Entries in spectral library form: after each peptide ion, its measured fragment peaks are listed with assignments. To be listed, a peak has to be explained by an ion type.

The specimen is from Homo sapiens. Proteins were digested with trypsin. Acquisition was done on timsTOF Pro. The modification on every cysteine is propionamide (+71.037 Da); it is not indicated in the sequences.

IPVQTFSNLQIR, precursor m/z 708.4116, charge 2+
211.147	5	b2
288.204	7	y2
292.202	4	b3-H2O
310.214	10	b3
325.188	28	PVQ internal
416.265	14	y3
426.236	12	PVQT internal
438.274	14	b4
521.310	6	b5-H2O
529.347	13	y4
539.320	11	b5
544.799	18	y9-H2O++
545.301	22	y9-H2O++ iso1
553.803	10	y9++
573.306	6	PVQTF internal
594.333	5	y10-H2O++
642.860	17	y11-H2O++
651.864	94	y11++
699.399	9	p-H2O++
699.899	14	p-NH3++
730.422	56	y6
877.491	71	y7
887.464	5	b8
960.529	6	y8-H2O
961.517	6	y8-NH3
978.536	100	y8
1088.585	5	y9-H2O
1089.570	22	y9-NH3
1106.593	85	y9
1205.662	45	y10
1302.720	14	y11
Estimated confidence: 0.99